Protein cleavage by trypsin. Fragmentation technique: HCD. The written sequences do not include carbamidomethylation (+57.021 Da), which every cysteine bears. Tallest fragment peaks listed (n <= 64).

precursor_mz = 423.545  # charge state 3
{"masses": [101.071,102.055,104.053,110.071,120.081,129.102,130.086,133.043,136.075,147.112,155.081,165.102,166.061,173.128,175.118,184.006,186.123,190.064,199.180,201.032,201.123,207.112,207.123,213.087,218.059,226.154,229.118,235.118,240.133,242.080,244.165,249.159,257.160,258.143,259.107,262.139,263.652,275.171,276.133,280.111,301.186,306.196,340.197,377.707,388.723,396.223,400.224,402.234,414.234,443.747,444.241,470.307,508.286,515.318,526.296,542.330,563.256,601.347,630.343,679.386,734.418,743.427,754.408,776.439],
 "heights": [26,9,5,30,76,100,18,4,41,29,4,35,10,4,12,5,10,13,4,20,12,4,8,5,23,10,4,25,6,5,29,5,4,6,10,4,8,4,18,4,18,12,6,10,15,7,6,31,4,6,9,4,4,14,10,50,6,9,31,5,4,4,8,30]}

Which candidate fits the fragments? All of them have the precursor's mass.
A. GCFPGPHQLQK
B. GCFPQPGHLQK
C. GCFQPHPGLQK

C

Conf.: very strong
What each peak is: y1 (147.112), y2 (275.171), y5 (542.330), y6 (679.386), y6++ (340.197), y7 (776.439), y7++ (388.723), b2 (218.059), y1-H2O (129.102), y1-NH3 (130.086), y2-H2O (257.160), y2-NH3 (258.143), y8-NH3++ (444.241), a2 (190.064), int PGLQ (396.223), imm. Q (101.071), imm. H (110.071), imm. F (120.081), imm. C(cam) (133.043)